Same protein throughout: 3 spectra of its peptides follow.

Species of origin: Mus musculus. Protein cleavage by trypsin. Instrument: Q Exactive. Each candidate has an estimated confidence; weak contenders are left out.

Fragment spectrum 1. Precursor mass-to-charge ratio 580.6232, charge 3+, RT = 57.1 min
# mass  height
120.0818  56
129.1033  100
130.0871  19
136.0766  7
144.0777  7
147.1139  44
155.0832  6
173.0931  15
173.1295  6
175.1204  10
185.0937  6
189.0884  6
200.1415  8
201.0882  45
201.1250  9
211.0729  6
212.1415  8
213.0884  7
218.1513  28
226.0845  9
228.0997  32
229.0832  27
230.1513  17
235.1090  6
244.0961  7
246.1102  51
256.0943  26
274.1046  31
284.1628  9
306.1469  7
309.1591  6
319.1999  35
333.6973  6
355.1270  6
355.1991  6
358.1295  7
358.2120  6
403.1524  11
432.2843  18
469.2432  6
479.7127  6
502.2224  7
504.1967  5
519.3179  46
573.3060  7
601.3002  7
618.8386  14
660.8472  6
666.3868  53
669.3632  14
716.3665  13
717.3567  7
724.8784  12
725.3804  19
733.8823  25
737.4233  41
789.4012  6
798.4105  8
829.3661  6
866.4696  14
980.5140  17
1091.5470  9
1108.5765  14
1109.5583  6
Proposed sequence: [Carbamidomethyl]-SEETKQNEAFSLTAK
ID confidence: 0.85
Matched peaks:
129.1033: y(1)-H2O
120.0818: immonium F
666.3868: y(6)
246.1102: a(2)
519.3179: y(5)
201.0882: internal EA
147.1139: y(1)
737.4233: y(7)
319.1999: y(3)
274.1046: b(2)
218.1513: y(2)
256.0943: b(2)-H2O
733.8823: y(13)++
725.3804: y(13)-H2O++ 13C
130.0871: y(1)-NH3
432.2843: y(4)
980.5140: y(9)
230.1513: internal TK
173.0931: internal TA
1108.5765: y(10)
618.8386: y(11)++
669.3632: y(12)++
866.4696: y(8)
724.8784: y(13)-H2O++
403.1524: b(3)
226.0845: internal NE-H2O
201.1250: y(2)-NH3
1091.5470: y(10)-NH3
798.4105: y(14)++
212.1415: internal TK-H2O
200.1415: y(2)-H2O
306.1469: internal AFS
244.0961: internal NE
502.2224: b(8)++
235.1090: internal FS
660.8472: y(12)-NH3++
358.2120: internal TKQ
333.6973: y(6)++
789.4012: y(14)-H2O++
155.0832: internal TA-H2O
504.1967: b(4)

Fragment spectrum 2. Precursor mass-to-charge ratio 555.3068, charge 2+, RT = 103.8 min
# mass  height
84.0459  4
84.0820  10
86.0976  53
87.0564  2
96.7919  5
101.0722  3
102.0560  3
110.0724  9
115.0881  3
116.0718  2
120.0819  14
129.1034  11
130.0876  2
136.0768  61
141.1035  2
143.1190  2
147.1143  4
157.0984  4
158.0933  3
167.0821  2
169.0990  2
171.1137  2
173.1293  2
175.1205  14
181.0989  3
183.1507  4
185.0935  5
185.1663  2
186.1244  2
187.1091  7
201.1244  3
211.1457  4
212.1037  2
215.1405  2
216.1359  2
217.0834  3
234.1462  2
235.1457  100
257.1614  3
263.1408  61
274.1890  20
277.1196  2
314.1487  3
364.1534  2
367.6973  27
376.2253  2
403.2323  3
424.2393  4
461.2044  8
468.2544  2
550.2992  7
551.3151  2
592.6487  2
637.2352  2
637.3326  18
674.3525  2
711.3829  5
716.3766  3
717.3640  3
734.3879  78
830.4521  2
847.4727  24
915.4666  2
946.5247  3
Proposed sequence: YVLPSFEVR
ID confidence: 0.99
Matched peaks:
235.1457: a(2)
734.3879: y(6)
263.1408: b(2)
136.0768: immonium Y
86.0976: immonium L/I
367.6973: y(6)++
847.4727: y(7)
274.1890: y(2)
637.3326: y(5)
120.0819: immonium F
175.1205: y(1)
461.2044: internal PSFE
550.2992: y(4)
185.0935: internal PS
211.1457: internal LP
157.0984: internal PS-CO
84.0459: immonium E-H2O
424.2393: y(7)++
183.1507: internal LP-CO
717.3640: y(6)-NH3
102.0560: immonium E
158.0933: y(1)-NH3
716.3766: y(6)-H2O
403.2323: y(3)
257.1614: y(2)-NH3
830.4521: y(7)-NH3
277.1196: internal FE
167.0821: internal PS-H2O
376.2253: b(3)
364.1534: internal SFE

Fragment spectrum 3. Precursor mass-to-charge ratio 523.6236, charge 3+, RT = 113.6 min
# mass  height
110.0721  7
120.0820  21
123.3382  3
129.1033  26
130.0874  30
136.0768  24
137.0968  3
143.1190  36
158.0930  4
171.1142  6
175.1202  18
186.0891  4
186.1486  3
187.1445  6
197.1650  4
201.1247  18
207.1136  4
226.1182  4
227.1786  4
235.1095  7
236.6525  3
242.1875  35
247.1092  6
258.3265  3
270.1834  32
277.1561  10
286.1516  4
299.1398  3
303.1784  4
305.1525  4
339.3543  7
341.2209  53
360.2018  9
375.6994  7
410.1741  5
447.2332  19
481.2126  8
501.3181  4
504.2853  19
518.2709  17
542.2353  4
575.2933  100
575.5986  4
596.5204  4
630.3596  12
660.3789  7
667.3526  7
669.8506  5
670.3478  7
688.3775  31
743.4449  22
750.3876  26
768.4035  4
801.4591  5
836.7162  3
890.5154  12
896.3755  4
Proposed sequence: [Carbamidomethyl]-LVAYYTLIGASGQR
ID confidence: 0.90
Matched peaks:
575.2933: y(6)
341.2209: b(3)
143.1190: a(1)
242.1875: a(2)
270.1834: b(2)
688.3775: y(7)
750.3876: b(6)-H2O
136.0768: immonium Y
504.2853: b(4)
447.2332: y(4)
175.1202: y(1)
518.2709: y(5)
360.2018: y(3)
235.1095: internal AY
667.3526: b(5)
171.1142: b(1)
801.4591: y(8)
303.1784: y(2)
186.0891: internal GQ
286.1516: y(2)-NH3
768.4035: b(6)
158.0930: y(1)-NH3
207.1136: internal AY-CO
227.1786: internal LI

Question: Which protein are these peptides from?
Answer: Complement C3 (C3, P01027).